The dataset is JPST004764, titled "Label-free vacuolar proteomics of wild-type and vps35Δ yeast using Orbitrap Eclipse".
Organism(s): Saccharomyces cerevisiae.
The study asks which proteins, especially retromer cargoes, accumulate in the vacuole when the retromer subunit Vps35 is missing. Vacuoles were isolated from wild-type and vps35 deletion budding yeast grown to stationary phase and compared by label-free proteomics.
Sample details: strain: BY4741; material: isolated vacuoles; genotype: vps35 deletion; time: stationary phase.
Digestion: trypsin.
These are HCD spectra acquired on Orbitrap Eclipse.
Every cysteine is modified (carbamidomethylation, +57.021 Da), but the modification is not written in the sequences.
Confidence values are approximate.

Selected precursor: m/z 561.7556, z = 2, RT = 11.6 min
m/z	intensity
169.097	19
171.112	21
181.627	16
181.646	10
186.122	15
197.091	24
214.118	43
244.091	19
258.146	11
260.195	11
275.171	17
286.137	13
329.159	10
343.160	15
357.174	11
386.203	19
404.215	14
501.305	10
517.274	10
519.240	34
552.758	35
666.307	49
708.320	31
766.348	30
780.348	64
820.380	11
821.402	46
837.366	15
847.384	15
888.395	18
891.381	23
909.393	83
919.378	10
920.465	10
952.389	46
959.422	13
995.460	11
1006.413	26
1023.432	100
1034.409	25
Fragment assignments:
275.171,y(2)
404.215,y(3)
519.240,y(4)
666.307,y(5)
780.348,y(6)
909.393,y(7)
1023.432,y(8)
214.118,b(2)
343.160,b(3)
258.146,y(2)-NH3
386.203,y(3)-H2O
891.381,y(7)-H2O
1006.413,y(8)-NH3
197.091,b(2)-NH3
186.122,a(2)
244.091,internal-NE
Proposed peptide: VNENFDEQK
ID confidence: confident
Molecular formula: C47H71N13O19
Monoisotopic mass: 1121.4989 Da
Precursor mass error: -2.0 ppm
Bond coverage: 7 of 8
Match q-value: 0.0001